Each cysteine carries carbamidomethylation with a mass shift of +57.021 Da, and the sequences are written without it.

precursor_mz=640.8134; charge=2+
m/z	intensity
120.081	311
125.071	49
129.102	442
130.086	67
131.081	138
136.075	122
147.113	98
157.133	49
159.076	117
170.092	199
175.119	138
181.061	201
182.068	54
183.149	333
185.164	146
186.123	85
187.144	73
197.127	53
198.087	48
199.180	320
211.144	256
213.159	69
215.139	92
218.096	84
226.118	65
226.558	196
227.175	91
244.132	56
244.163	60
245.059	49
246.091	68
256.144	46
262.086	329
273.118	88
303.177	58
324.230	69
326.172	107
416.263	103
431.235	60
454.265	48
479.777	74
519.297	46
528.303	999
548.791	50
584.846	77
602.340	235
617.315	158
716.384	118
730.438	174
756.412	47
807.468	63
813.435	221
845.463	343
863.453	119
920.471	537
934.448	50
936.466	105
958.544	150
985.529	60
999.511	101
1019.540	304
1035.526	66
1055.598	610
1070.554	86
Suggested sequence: NM(ox)VGFVWQGAR
Chance of being right: 99%
Modified residues: oxidation on M2; Formula: C57H85N17O15S; Mass error: -0.7 ppm; Intensity explained: 23%; Bond coverage: 8 of 10; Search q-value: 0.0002; Protein match: Carbohydrate ABC transporter substrate-binding protein, CUT1 family (Ferpe_0504, H9UAU9); Observed mass: 1279.612 Da; Stretches of unproven order: N1-M2, G9-A10
What each peak is: 120.081 is imm(F), 175.119 is y1, 198.087 is b2-CH4SO, 245.059 is b2-NH3, 262.086 is b2, 303.177 is y3, 431.235 is y4, 617.315 is y5, 716.384 is y6, 863.453 is y7, 920.471 is y8, 1019.540 is y9

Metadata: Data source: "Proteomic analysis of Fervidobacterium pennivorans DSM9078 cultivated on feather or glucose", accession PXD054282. Material from Fervidobacterium pennivorans DSM 9078 was analysed. Experimental condition: strain: DSM 9078; genome: CP003260. Protease for the digest: trypsin. Acquired on Orbitrap Exploris 480.